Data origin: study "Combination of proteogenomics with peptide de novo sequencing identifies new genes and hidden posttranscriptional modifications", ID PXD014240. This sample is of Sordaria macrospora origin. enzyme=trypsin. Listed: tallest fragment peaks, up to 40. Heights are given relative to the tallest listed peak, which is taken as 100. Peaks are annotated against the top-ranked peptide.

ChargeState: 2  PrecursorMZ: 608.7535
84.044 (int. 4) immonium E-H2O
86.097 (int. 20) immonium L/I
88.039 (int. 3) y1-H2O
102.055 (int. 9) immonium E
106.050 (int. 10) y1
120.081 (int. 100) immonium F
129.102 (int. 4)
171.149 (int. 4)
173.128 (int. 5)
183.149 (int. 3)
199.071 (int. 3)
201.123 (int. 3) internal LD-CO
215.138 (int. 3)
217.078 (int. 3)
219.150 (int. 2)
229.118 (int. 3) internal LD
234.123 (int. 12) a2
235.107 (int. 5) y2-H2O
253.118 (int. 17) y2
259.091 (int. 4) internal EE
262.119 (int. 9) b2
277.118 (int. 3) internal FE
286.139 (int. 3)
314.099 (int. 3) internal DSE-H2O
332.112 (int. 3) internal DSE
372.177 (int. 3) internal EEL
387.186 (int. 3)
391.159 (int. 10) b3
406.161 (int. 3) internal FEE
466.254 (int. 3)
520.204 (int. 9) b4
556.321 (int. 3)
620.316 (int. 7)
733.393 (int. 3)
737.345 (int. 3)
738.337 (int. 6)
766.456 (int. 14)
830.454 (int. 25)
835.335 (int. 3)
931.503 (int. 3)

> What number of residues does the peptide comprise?
10 residues.

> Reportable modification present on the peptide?
No, none to report.

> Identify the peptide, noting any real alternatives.
* NFEELDSEFS, probability 99%

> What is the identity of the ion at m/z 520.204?
The peak at m/z 520.204 is assigned to b4, which represents the first 4 residues (NFEE), charge 1+.

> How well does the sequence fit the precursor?
m/z (calc) = 608.7539; error = -0.6 ppm.